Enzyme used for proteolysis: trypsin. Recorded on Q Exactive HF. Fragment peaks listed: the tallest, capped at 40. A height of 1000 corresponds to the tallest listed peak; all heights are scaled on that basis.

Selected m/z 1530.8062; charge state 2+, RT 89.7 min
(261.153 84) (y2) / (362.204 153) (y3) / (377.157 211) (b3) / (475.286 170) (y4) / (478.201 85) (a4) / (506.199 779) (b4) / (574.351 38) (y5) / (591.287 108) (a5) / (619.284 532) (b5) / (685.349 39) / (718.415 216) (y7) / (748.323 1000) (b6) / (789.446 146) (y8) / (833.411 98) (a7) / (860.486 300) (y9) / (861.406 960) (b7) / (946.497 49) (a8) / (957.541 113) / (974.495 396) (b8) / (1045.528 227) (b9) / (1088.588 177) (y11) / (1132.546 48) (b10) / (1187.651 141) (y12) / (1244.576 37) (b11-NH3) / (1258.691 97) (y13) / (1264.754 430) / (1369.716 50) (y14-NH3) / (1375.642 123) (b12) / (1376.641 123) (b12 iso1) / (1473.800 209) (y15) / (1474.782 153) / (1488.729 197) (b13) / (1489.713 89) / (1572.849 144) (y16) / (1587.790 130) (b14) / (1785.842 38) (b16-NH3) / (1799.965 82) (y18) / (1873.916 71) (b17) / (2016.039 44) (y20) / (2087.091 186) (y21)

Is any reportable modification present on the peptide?
Yes - cyclisation to pyroglutamate on the N-terminus.

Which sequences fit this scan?
[-17.0265]-QQHEIELIASENIVSQAVLDAAGSVLTNK (prob. 90%)

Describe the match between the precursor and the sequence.
The calculated value is m/z 1530.7960, and the resulting error is +6.6 ppm.